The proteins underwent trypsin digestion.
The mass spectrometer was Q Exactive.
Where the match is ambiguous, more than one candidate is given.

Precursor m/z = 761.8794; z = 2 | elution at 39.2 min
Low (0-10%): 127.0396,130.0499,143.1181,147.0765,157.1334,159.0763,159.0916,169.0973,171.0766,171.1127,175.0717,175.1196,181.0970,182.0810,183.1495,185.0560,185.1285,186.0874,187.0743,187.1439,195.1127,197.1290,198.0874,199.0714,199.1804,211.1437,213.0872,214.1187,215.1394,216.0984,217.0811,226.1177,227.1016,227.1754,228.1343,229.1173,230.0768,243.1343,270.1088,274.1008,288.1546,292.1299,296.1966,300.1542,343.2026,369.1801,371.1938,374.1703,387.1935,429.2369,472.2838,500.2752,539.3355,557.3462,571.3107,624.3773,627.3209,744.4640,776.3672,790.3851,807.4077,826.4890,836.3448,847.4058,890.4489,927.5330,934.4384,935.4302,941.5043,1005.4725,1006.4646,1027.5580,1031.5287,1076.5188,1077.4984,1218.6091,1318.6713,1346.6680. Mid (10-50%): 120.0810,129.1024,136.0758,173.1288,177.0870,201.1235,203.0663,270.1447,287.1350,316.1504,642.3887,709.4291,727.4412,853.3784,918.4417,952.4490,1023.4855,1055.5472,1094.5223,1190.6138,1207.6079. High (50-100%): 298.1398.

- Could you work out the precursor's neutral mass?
  The expression (m/z − 1.00728) × 2 evaluates to 1521.744 Da.

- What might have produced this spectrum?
  #1 DSLLAAVRDNYQSA 99%

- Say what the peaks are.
  136.0758 immonium Y, 143.1181 AV-CO internal, 157.1334 LA-CO internal, 159.0763 y2-H2O, 171.1127 AV internal, 173.1288 SL-CO internal, 175.0717 a2, 177.0870 y2, 185.0560 b2-H2O, 185.1285 LA internal, 198.0874 QS-H2O internal, 199.1804 LL-CO internal, 201.1235 SL internal, 203.0663 b2, 216.0984 QS internal, 227.1754 LL internal, 230.0768 DN internal, 287.1350 y3-H2O, 288.1546 a3, 292.1299 YQ internal, 298.1398 b3-H2O, 316.1504 b3, 429.2369 b4, 500.2752 b5, 571.3107 b6, 853.3784 y7, 934.4384 y8-H2O, 935.4302 y8-NH3, 941.5043 b9, 952.4490 y8, 1005.4725 y9-H2O, 1006.4646 y9-NH3, 1023.4855 y9, 1027.5580 a10, 1055.5472 b10, 1076.5188 y10-H2O, 1077.4984 y10-NH3, 1094.5223 y10, 1190.6138 a11, 1207.6079 y11, 1218.6091 b11, 1318.6713 a12, 1346.6680 b12

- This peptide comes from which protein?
  Stress response protein ish1 (AA0117_g1627, A0A4Q4NWH2, Alternaria alternata), residues 158 to 171 (shared; other genes: 1).

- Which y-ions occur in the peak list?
  y2, y7, y8, y9, y10 and y11.